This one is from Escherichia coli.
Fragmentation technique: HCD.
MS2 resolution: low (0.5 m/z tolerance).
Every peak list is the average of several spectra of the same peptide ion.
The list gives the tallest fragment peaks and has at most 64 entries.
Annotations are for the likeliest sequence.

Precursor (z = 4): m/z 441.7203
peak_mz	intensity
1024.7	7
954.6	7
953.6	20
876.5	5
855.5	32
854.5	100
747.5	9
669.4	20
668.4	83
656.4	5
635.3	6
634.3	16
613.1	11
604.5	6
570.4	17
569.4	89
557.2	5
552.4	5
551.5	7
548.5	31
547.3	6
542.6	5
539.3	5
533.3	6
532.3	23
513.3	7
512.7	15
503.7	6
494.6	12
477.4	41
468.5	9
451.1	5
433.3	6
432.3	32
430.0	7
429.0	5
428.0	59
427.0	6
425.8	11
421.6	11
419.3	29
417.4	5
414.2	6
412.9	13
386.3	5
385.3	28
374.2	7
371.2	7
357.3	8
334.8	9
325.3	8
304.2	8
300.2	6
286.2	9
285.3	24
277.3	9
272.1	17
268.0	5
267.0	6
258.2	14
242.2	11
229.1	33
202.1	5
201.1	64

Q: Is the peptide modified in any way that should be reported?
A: Yes, the following: oxidation on M4.

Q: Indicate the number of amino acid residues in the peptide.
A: Residue count: 14.

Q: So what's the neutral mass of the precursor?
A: M = (m/z − 1.00728) × 4 = 1762.852 Da.

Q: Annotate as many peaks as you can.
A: a2 = 242.2; y2 = 304.2; a3 = 357.3; b3 = 385.3; b3 isotope = 386.3; y3-H2O = 414.2; y3 = 432.3; y3 isotope = 433.3; b4 = 532.3; b4 isotope = 533.3; y4 = 547.3; y5 = 634.3; y5 isotope = 635.3; y6 = 747.5; y7 = 876.5

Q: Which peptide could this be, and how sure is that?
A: RLDM(+15.99)LNEELSDKER 0.99

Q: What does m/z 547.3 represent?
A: m/z 547.3 is y4: the last 4 residues (DKER), charge 1+.